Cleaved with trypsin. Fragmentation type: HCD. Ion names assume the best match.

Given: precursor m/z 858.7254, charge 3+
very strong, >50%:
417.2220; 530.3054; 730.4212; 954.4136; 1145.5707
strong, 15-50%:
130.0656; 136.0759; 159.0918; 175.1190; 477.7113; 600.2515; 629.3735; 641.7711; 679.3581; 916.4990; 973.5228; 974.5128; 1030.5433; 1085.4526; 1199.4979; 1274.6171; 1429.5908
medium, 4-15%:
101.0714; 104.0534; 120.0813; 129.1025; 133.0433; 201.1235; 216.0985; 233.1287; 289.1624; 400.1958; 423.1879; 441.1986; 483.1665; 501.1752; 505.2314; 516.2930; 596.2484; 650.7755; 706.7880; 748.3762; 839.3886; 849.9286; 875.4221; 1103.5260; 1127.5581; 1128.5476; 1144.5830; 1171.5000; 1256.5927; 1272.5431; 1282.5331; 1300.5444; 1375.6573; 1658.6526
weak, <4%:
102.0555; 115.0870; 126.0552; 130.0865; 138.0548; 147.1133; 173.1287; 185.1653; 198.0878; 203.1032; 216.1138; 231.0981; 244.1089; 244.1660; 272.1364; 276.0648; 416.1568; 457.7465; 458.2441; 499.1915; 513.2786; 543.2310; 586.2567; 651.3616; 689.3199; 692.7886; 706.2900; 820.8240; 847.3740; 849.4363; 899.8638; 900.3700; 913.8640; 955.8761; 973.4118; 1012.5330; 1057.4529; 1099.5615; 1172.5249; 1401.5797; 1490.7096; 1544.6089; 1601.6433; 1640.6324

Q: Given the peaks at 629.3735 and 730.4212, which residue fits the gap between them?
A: Observed 101.0477, residue mass 101.0477, matched to threonine (T).

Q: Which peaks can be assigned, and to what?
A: {"101.0714": "imm(Q)", "102.0555": "imm(E)", "104.0534": "imm(M)", "133.0433": "imm(C(cam))", "136.0759": "imm(Y)", "159.0918": "imm(W)", "173.1287": "int. TV-CO", "175.1190": "y1", "198.0878": "int. NT-H2O", "201.1235": "int. TV", "203.1032": "int. TE-CO", "216.0985": "int. NT", "216.1138": "int. GW-CO", "231.0981": "int. TE", "233.1287": "a2", "244.1089": "int. GW", "272.1364": "y2-NH3", "276.0648": "int. C(cam)D", "289.1624": "y2", "400.1958": "b3-NH3", "416.1568": "int. N(deam)GGW", "417.2220": "b3", "477.7113": "b7++", "513.2786": "y4-NH3", "516.2930": "b4", "530.3054": "y4", "543.2310": "b8++", "600.2515": "b9++", "629.3735": "y5", "641.7711": "b10-H2O++", "650.7755": "b10++", "651.3616": "a5", "679.3581": "b5", "706.2900": "b11-H2O++", "706.7880": "b11-NH3++", "730.4212": "y6", "820.8240": "b14-H2O++", "839.3886": "b6", "913.8640": "b15-H2O++", "916.4990": "y7", "954.4136": "b7", "973.5228": "y8", "1012.5330": "y9-H2O", "1030.5433": "y9", "1057.4529": "a8", "1085.4526": "b8", "1127.5581": "y10-H2O", "1128.5476": "y10-NH3", "1145.5707": "y10", "1171.5000": "a9", "1199.4979": "b9", "1256.5927": "y11-H2O", "1272.5431": "a10", "1274.6171": "y11", "1282.5331": "b10-H2O", "1300.5444": "b10", "1375.6573": "y12", "1429.5908": "b11", "1544.6089": "b12", "1601.6433": "b13", "1658.6526": "b14"}

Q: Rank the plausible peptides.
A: PYRVYC(cam)DMNTEN(deam)GGWTVIQNR (very high, 99%)